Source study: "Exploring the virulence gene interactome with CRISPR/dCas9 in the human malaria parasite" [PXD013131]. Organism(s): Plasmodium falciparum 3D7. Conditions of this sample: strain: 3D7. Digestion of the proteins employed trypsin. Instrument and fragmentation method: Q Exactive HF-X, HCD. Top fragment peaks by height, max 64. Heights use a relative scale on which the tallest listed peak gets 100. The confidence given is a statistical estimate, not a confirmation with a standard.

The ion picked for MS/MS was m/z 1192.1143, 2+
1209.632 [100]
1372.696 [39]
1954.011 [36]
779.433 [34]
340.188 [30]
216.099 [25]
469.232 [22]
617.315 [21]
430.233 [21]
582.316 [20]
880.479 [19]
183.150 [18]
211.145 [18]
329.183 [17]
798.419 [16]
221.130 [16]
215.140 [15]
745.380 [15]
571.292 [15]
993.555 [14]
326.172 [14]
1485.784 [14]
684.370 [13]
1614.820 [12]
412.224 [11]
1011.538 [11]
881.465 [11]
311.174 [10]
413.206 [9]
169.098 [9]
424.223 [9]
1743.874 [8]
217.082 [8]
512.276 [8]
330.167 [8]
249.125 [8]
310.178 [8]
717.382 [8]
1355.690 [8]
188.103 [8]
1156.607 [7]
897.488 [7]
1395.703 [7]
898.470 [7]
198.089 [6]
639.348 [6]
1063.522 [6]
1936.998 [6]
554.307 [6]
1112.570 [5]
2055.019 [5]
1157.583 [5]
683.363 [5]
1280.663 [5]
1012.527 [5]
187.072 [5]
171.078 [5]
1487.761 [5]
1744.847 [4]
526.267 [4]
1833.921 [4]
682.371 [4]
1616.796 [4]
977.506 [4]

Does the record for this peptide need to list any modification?
Modifications to report: none.

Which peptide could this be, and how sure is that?
NTLTPLEELYPTNVNLFNYK
P(correct): 0.99
Also possible: n/a

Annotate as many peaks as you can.
1209.632 -> y10+ | 1372.696 -> b12+ | 1954.011 -> y16+ | 340.188 -> int PLE | 216.099 -> b2+ | 469.232 -> int PLEE | 430.233 -> b4+ | 582.316 -> int PLEEL | 183.150 -> int PL-CO | 211.145 -> int PL | 329.183 -> b3+ | 798.419 -> y6+ | 215.140 -> int TL | 745.380 -> int PLEELY | 571.292 -> y4+ | 1485.784 -> y12+ | 684.370 -> y5+ | 1614.820 -> y13+ | 412.224 -> b4-H2O+ | 1011.538 -> b9+ | 311.174 -> b3-H2O+ | 413.206 -> b4-NH3+ | 424.223 -> y3+ | 1743.874 -> y14+ | 310.178 -> y2+ | 1355.690 -> b12-NH3+ | 188.103 -> a2+ | 1156.607 -> b10-H2O+ | 897.488 -> y7+ | 898.470 -> b8+ | 198.089 -> b2-H2O+ | 639.348 -> int PTNVNL | 1936.998 -> y16-NH3+ | 1112.570 -> y9+ | 1157.583 -> b10-NH3+ | 526.267 -> int PTNVN | 977.506 -> y16++